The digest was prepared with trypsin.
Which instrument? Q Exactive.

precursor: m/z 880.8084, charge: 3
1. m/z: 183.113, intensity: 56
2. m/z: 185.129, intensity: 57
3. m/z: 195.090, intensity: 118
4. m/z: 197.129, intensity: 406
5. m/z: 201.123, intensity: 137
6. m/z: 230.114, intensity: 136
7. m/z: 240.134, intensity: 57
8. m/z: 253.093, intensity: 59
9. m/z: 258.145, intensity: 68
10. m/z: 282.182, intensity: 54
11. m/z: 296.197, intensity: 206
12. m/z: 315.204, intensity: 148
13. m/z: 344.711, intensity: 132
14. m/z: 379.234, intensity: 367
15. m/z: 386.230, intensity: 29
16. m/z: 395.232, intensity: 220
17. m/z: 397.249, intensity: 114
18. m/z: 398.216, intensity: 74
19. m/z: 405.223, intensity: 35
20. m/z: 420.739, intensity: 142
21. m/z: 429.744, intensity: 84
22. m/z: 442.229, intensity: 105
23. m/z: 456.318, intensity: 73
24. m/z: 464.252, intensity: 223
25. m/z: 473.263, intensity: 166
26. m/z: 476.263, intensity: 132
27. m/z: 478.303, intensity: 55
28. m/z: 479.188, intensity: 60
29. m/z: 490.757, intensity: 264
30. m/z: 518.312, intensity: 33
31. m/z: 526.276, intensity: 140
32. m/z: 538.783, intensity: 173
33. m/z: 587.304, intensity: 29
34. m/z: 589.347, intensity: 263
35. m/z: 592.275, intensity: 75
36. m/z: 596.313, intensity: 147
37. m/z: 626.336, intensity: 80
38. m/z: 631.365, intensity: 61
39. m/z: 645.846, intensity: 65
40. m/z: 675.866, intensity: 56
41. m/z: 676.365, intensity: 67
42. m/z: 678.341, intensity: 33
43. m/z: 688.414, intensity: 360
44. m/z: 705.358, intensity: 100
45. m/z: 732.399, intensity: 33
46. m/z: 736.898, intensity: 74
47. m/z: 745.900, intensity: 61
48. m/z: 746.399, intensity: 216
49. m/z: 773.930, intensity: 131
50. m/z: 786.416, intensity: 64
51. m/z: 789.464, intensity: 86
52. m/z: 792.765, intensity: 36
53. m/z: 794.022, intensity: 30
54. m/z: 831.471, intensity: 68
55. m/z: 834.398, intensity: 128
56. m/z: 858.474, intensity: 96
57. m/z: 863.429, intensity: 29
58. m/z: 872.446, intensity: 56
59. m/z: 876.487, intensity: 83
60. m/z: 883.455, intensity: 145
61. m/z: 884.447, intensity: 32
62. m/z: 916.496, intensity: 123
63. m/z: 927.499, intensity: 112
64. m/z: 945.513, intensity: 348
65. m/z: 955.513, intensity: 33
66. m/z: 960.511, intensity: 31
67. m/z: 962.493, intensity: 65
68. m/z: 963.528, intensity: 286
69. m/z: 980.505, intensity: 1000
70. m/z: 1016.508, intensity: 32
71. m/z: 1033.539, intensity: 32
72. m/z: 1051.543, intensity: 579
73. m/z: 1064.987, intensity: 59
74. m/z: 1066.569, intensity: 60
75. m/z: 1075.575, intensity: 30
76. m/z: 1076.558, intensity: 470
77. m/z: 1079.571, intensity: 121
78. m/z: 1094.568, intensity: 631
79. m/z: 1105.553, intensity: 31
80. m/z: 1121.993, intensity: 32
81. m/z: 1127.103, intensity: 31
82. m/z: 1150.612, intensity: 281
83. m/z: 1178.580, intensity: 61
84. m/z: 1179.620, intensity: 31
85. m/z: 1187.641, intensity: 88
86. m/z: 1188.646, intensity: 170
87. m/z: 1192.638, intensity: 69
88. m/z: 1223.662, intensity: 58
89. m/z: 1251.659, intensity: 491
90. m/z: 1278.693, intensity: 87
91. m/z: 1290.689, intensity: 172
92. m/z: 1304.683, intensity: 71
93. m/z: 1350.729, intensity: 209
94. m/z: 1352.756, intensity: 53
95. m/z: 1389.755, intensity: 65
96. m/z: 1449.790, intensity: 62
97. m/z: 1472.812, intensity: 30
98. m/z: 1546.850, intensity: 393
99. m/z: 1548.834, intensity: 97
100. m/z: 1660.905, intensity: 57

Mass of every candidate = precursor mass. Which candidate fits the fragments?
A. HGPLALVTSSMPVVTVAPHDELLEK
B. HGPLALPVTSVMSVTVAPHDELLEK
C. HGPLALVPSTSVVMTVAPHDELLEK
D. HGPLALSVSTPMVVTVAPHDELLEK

HGPLALVTSSMPVVTVAPHDELLEK, labeled A. The counts of b and y ions that match are 34 for A, 23 for B, 21 for C and 27 for D.

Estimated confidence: 99%
Annotation:
- int VT-H2O, 183.113
- int LA, 185.129
- b2, 195.090
- int PV, 197.129
- int VT, 201.123
- int HD, 253.093
- y2-H2O, 258.145
- int PLA, 282.182
- int PVV, 296.197
- b7^2, 344.711
- b8-H2O^2, 386.230
- b8^2, 395.232
- b4, 405.223
- b9-H2O^2, 429.744
- y7^2, 442.229
- b10-H2O^2, 473.263
- b5, 476.263
- int PHDE, 479.188
- y8^2, 490.757
- y9^2, 526.276
- b11-H2O^2, 538.783
- b12-H2O^2, 587.304
- b6, 589.347
- int PHDEL, 592.275
- b12^2, 596.313
- y11^2, 626.336
- y5, 631.365
- b13^2, 645.846
- y12^2, 675.866
- y12^2 isotope, 676.365
- b7, 688.414
- int PHDELL, 705.358
- b15-H2O^2, 736.898
- b15^2, 745.900
- y6, 746.399
- y14^2, 773.930
- b8, 789.464
- b9, 876.487
- y7, 883.455
- b10-H2O, 945.513
- y8-H2O, 962.493
- b10, 963.528
- y8, 980.505
- y9-H2O, 1033.539
- y9, 1051.543
- a11, 1066.569
- b11-H2O, 1076.558
- b11, 1094.568
- y10, 1150.612
- y23^2, 1223.662
- y11, 1251.659
- b13, 1290.689
- y12, 1350.729
- b14, 1389.755
- y13, 1449.790
- y14, 1546.850
- b17, 1660.905